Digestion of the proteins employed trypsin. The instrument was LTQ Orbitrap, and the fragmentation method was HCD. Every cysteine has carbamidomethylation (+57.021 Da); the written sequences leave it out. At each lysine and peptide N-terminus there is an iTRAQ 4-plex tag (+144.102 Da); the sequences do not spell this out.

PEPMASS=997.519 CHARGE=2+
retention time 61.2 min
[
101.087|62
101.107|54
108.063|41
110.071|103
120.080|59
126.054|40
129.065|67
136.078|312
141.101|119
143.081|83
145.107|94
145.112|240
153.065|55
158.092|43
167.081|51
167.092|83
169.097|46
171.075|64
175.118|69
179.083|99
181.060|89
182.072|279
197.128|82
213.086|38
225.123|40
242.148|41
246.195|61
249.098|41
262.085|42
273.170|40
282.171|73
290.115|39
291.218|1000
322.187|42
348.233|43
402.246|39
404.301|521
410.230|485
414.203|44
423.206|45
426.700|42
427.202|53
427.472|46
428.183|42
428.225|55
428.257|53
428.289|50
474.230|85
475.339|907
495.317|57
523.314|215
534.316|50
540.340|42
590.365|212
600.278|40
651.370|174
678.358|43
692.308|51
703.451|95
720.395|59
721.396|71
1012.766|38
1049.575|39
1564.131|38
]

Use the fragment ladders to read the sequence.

The precursor, m/z 997.519 with charge state 2+, has neutral mass 1993.023 Da.

The y series goes from the C-terminus, and its starting value is water plus a proton (19.018):
y1 291.218: +272.200 = K(+144.10)
y2 404.301: +113.083 = L/I
y3 475.339: +71.038 = A
y4 590.365: +115.026 = D
y5 703.451: +113.086 = L/I
Remainder from the last y ion to MH+: 1290.58 = a stretch of undetermined residues

Stepping through the b ions from the N-terminus, beginning from a proton (1.007):
b1 282.171: +281.164 = H with the terminal +144.10
b2 410.230: +128.059 = Q
b3 523.314: +113.084 = L/I
b4 651.370: +128.056 = Q

Joining the ladders at b 651.370 and y 703.451: 640.22 = a stretch of undetermined residues

Result: HQLQ{640.22}LDALK, incomplete where a mass is shown. Leu and Ile weigh the same, so both are written L.

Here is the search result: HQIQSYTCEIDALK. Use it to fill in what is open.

640.22: SYTC[Carbamidomethyl]E, 640.216 by calculation
Its calculated mass is 1993.018 Da, and the precursor gives 1993.023.

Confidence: 99%
Annotated peaks: 110.07 = imm H | 136.08 = imm Y | 262.09 = internal TC | 282.17 = b1+ | 291.22 = y1+ | 404.30 = y2+ | 410.23 = b2+ | 475.34 = y3+ | 495.32 = a3+ | 523.31 = b3+ | 590.37 = y4+ | 651.37 = b4+ | 703.45 = y5+ | 720.40 = b5-H2O+